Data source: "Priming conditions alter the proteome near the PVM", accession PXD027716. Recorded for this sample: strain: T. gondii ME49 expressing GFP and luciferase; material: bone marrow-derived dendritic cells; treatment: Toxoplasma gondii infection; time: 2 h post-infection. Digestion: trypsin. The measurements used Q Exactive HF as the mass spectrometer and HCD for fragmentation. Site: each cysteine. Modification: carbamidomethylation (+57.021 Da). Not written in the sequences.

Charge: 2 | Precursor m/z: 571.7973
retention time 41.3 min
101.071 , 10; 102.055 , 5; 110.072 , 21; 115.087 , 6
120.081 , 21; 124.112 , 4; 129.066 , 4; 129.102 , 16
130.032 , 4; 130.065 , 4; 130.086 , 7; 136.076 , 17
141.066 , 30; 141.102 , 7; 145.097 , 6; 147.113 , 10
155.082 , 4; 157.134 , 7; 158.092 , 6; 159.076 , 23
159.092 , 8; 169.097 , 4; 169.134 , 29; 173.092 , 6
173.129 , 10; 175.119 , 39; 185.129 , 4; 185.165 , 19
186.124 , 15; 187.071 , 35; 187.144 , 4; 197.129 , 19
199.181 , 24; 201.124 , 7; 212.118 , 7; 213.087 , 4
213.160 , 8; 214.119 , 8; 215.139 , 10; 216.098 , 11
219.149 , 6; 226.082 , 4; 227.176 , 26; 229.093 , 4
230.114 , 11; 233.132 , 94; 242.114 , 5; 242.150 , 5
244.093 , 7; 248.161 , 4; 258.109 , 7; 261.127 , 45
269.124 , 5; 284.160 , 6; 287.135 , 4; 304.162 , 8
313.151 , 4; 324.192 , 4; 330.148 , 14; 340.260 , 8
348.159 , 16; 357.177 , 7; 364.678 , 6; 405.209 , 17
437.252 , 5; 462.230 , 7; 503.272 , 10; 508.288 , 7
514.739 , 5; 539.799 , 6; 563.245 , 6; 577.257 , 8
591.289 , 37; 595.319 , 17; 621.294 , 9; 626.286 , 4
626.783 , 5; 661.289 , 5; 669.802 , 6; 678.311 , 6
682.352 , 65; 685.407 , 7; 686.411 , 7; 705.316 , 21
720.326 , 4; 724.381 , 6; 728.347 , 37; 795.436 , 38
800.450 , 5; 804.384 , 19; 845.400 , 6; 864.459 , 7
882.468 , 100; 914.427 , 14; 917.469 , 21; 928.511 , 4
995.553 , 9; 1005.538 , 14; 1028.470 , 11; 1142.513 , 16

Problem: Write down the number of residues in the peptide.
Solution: It contains 10 residues.

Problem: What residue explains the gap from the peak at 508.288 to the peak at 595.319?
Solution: The gap is 87.031, which matches serine (S), residue mass 87.032.

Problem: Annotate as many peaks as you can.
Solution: 175.119 [y1 +R] | 437.252 [y3 +YV] | 508.288 [y4 +A] | 595.319 [y5 +S] | 682.352 [y6 +S] | 795.436 [y7 +I] | 882.468 [y8 +S] | 995.553 [y9 +L] | 261.127 [b2 +M(ox)L] | 348.159 [b3 +S] | 158.092 [y1-NH3] | 864.459 [y8-H2O] | 197.129 [b2-CH4SO] | 284.160 [b3-CH4SO] | 330.148 [b3-H2O] | 233.132 [a2] | 539.799 [precursor-CH4SO++] | 136.076 [immonium Y]

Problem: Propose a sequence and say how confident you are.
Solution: M(ox)LSISSAYVR [99%]

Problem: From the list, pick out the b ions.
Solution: b2 and b3.

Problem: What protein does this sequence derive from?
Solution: E3 ubiquitin-protein ligase RNF213 (Rnf213, E9Q555), residues 893 to 902.

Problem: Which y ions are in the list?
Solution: y1, y3, y4, y5, y6, y7, y8 and y9.